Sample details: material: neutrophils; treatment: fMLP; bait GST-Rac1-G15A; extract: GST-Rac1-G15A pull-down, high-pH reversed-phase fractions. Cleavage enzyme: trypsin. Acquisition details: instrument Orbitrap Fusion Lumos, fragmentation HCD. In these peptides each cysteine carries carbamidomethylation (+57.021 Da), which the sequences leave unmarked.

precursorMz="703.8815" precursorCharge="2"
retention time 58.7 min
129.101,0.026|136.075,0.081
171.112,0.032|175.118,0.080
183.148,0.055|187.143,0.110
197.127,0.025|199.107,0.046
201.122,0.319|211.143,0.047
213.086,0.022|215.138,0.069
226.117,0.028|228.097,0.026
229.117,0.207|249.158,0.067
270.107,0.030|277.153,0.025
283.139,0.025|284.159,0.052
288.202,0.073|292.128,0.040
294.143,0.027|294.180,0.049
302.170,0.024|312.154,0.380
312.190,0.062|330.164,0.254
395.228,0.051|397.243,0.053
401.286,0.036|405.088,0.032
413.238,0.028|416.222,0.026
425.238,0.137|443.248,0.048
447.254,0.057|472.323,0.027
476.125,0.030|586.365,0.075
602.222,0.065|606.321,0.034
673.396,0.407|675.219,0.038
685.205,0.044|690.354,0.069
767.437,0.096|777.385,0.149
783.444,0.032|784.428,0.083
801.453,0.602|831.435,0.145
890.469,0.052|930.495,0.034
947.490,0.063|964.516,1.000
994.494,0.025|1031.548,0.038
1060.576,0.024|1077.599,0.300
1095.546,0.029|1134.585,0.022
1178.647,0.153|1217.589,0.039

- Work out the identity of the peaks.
  Y immonium (136.075); y1 (175.118); int LT-28 (187.143); int LT-18 (197.127); a2 (201.122); int LT (215.138); b2 (229.117); int LY-28 (249.158); int LY (277.153); y2 (288.202); int YQ (292.128); a3 (302.170); b3-18 (312.154); b3 (330.164); y3 (401.286); b4-18 (425.238); b4 (443.248); y4 (472.323); y5 (586.365); y6 (673.396); y7-18 (783.444); y7-17 (784.428); y7 (801.453); y8-17 (947.490); y8 (964.516); y9-17 (1060.576); y9 (1077.599); y10 (1178.647)

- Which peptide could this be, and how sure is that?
  DLTLYQSNAILR
Probability: 99%
Close rivals: none